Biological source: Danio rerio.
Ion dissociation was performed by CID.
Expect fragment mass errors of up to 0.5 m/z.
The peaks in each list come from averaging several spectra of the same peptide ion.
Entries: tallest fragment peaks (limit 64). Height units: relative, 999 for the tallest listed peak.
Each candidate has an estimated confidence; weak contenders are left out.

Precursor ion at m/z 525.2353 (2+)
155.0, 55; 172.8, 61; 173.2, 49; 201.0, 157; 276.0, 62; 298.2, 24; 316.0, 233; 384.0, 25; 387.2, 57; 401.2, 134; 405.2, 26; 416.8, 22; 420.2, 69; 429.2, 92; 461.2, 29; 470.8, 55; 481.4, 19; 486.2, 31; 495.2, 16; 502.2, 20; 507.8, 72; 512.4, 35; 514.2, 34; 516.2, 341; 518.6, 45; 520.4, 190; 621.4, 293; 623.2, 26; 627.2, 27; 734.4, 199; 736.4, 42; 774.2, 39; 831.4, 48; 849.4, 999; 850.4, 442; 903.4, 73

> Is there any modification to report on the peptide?
No reportable modification.

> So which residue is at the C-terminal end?
It is lysine (K).

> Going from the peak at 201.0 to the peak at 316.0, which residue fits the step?
Gap of 115.0 observed, consistent with residue mass 115.0 for aspartate (D).

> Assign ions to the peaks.
849.4 = y7 | 850.4 = y7 M+1 | 516.2 = precursor-H2O++ | 621.4 = y5 | 316.0 = b3 | 734.4 = y6 | 520.4 = y4 | 201.0 = b2 | 401.2 = a4 | 429.2 = b4 | 903.4 = b8 | 276.0 = y2 | 387.2 = y3-H2O | 173.2 = a2 | 831.4 = y7-H2O | 774.2 = b7 | 512.4 = b5-H2O | 627.2 = b6-H2O | 405.2 = y3 | 298.2 = b3-H2O

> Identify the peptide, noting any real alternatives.
AEDLTDEEK
Confidence: 99%

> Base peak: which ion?
What appears at m/z 849.4 is y7, namely the last 7 residues (DLTDEEK), charge 1+.